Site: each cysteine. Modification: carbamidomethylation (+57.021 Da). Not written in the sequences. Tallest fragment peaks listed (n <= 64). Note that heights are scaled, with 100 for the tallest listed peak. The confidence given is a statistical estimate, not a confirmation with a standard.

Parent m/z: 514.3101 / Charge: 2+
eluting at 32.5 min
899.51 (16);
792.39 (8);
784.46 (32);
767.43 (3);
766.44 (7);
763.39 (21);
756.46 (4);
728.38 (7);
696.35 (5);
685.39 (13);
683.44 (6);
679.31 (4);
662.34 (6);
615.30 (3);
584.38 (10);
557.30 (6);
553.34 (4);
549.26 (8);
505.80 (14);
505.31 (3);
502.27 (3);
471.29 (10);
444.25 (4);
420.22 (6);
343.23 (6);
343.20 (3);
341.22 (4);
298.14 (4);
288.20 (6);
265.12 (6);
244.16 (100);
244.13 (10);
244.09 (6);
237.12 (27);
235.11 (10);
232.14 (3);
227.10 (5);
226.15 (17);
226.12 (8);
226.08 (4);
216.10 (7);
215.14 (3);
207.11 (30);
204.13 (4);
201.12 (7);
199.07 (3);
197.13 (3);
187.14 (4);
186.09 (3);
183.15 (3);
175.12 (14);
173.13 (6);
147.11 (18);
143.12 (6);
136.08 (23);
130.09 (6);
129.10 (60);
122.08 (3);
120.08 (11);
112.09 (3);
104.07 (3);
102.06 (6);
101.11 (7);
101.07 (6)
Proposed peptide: KDTVIGAVPK
Certainty: very strong
Modifications: none
Monoisotopic mass: 1026.6073 Da
Explained intensity: 58%
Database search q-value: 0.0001
Observed mass: 1026.606 Da
Identified fragments: a1 (101.11), y1-H2O (129.10), y1-NH3 (130.09), y1 (147.11), internal TV-CO (173.13), internal VP (197.13), internal TV (201.12), b2-H2O (226.12), y2-H2O (226.15), b2-NH3 (227.10), b2 (244.13), y2 (244.16), internal VIGA (341.22), b7(2+) (343.20), y3 (343.23), b4 (444.25), y5 (471.29), precursor-H2O(2+) (505.31), precursor-NH3(2+) (505.80), y6 (584.38), y7 (683.44), b7 (685.39), a8 (756.46), b8-H2O (766.44), b8-NH3 (767.43), b8 (784.46), y9 (899.51)

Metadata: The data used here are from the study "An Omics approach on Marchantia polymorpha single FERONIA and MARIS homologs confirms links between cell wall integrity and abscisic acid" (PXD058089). In terms of species, the sample is from Marchantia polymorpha. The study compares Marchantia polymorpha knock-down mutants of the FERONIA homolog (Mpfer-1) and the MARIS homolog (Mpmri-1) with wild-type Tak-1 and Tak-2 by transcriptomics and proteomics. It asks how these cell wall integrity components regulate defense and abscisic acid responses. Experimental condition: run type: fraction series; material: thallus with rhizoids; pooled conditions: Tak-1, Tak-2, Mpfer-1, Mpmri-1; extract: strong cation exchange fractionation; fraction: SCX fraction 6. Digested with trypsin. Instrument: Q Exactive Plus (fragmentation by HCD).